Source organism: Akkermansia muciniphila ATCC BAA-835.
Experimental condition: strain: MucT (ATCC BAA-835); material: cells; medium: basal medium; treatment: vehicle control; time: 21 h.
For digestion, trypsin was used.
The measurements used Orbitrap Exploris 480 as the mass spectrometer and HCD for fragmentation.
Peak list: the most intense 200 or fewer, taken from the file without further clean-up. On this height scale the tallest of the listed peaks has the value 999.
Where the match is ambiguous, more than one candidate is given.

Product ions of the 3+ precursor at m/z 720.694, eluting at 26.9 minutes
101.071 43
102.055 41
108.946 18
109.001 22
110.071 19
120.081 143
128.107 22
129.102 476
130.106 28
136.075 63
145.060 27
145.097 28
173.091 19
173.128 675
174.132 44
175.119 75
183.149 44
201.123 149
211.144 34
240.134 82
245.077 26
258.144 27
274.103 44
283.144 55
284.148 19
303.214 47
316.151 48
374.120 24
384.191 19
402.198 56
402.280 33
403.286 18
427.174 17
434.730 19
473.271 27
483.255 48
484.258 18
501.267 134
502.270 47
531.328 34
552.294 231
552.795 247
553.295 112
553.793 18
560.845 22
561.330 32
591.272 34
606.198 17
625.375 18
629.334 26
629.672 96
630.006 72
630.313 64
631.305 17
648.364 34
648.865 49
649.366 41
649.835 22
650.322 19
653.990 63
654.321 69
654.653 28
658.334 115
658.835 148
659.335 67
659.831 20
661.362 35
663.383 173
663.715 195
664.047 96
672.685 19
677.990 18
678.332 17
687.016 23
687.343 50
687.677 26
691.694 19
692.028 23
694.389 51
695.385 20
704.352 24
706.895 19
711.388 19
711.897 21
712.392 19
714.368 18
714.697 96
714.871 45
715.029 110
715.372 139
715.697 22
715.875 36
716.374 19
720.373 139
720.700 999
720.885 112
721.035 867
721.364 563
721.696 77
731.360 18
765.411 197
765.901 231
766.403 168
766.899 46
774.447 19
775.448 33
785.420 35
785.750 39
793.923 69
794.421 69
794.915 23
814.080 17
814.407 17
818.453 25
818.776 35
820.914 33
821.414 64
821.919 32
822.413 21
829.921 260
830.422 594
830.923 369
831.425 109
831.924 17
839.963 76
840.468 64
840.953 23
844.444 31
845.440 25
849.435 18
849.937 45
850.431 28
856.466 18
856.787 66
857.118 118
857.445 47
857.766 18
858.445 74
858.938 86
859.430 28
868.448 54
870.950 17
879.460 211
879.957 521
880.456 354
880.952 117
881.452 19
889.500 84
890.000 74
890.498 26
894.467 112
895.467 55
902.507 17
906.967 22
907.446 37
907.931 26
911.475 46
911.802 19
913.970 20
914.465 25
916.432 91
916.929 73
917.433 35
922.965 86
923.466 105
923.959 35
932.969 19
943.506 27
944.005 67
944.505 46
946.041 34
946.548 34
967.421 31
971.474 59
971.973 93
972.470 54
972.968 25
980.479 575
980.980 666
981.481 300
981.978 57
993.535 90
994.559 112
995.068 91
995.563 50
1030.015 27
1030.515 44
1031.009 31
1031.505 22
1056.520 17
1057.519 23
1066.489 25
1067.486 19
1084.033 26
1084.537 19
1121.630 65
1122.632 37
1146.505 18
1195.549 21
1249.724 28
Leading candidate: SGEKVETLPDGSVRIPGMMR with an M+1 precursor (prob. 0.80); or other (prob. 0.20)
Fragment matches: 175.119 [y1], 591.272 [y5], 704.352 [y6], 552.294 [y10^2], 658.334 [y12^2], 714.871 [y13^2], 765.411 [y14^2], 829.921 [y15^2], 879.460 [y16^2], 943.506 [y17^2], 629.334 [y17^3], 145.060 [b2], 274.103 [b3], 402.198 [b4], 501.267 [b5], 630.313 [b6], 731.360 [b7], 844.444 [b8], 1056.520 [b10], 650.322 [b13^2], 687.343 [y6-NH3], 820.914 [y15-H2O^2], 821.414 [y15-NH3^2], 870.950 [y16-NH3^2], 384.191 [b4-H2O], 483.255 [b5-H2O], 473.271 [a5], 714.368 [precursor-H2O^3], 714.697 [precursor-NH3^3], 720.373 [precursor^3], 102.055 [imm E], 484.258 [b5-H2O M+1], 502.270 [b5 M+1], 552.795 [y10^2 M+1], 553.295 [y10^2 M+2], 553.793 [y10^2 M+3], 629.672 [y17^3 M+1], 630.006 [y17^3 M+2], 658.835 [y12^2 M+1], 659.335 [y12^2 M+2], 659.831 [y12^2 M+3], 715.029 [precursor-NH3^3 M+1], 715.372 [y13^2 M+1], 715.875 [y13^2 M+2], 716.374 [y13^2 M+3], 821.919 [y15-NH3^2 M+1], 830.422 [y15^2 M+1], 830.923 [y15^2 M+2], 831.425 [y15^2 M+3], 845.440 [b8 M+1], 879.957 [y16^2 M+1], 880.456 [y16^2 M+2], 880.952 [y16^2 M+3], 944.005 [y17^2 M+1], 944.505 [y17^2 M+2], 1057.519 [b10 M+1]